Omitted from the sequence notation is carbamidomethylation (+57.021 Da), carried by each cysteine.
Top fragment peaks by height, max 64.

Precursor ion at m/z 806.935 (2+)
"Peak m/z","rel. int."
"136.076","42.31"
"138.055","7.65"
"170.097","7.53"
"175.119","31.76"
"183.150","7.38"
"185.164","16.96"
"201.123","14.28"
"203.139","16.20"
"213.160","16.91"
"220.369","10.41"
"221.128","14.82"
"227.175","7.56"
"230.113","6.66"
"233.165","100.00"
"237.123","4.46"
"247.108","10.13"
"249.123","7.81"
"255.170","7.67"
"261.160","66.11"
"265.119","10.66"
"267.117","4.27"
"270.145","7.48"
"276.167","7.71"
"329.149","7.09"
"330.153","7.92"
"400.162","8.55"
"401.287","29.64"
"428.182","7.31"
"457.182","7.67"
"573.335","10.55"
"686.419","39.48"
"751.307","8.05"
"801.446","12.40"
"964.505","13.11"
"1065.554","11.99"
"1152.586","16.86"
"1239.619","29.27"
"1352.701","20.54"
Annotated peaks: 136.076 is immonium Y, 175.119 is y1, 201.123 is int. LS, 227.175 is int. IL, 233.165 is a2, 237.123 is int. TY-CO, 247.108 is int. TY-H2O, 261.160 is b2, 265.119 is int. TY, 401.287 is y3, 573.335 is y5, 686.419 is y6, 801.446 is y7, 964.505 is y8, 1065.554 is y9, 1152.586 is y10, 1239.619 is y11, 1352.701 is y12
Peptide matches: {"LFLSSTYDLGDILR": "99%"}
Calculated mass: 1611.8508 Da; Explained intensity: 72%; Source protein: Corticosteroid-binding globulin (SERPINA6, F7DRS2); Protein positions: 304-317; Protein's organism: Equus caballus; Neutral mass: 1611.855 Da; Order not fixed by the main ion series: L1-F2, G10-D11

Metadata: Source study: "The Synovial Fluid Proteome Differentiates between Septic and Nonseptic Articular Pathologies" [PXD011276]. The sample was obtained from Equus caballus. The sample: material: synovial fluid; health: healthy; collection: post mortem, abattoir; extract: ProteoMiner low-abundance protein enrichment, on-bead tryptic digest. For digestion, trypsin was used. Instrument: Q Exactive.